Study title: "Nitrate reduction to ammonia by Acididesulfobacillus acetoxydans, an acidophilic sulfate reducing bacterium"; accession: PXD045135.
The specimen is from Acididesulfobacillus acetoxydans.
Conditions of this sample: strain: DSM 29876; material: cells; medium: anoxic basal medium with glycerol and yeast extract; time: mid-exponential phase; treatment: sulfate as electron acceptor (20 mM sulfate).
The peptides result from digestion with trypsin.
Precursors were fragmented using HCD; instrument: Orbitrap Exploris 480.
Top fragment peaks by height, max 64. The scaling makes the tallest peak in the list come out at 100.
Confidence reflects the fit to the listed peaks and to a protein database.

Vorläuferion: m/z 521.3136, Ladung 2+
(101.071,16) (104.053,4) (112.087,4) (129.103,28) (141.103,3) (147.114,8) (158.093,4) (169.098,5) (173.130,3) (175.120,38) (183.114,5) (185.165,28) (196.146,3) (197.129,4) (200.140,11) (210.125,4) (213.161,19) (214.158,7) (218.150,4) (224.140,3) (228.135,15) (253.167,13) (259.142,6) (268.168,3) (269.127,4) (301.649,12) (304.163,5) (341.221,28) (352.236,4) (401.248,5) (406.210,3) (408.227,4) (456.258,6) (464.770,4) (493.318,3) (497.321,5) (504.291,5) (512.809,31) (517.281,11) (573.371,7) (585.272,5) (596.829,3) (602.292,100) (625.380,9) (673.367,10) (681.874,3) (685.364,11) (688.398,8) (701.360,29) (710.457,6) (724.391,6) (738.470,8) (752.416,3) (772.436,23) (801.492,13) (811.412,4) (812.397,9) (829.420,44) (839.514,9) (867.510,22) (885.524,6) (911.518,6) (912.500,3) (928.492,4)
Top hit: LRVQQIER [confident, 99%]
Elemental formula: C44H80N16O13
Calculated monoisotopic mass: 1040.6091 Da
Matched intensity: 26%
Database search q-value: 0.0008
Precursor neutral mass: 1040.613 Da
Stretches of unproven order: none
Labelled peaks: 175.12 = y1, 772.44 = y6, 867.51 = b7, 101.07 = imm Q, 253.17 = b2-NH3, 673.37 = y5, 625.38 = b5, 839.51 = a7, 738.47 = b6, 456.26 = y7-NH3++, 911.52 = y7-NH3, 304.16 = y2, 497.32 = b4, 464.77 = y7++, 158.09 = y1-NH3, 112.09 = imm R-NH3, 352.24 = b3-NH3
Probably mixed in: IVQVPSNER (2+), giving 213.16 = b2, 341.22 = b3, 602.29 = y5, 701.36 = y6, 829.42 = y7, 928.49 = y8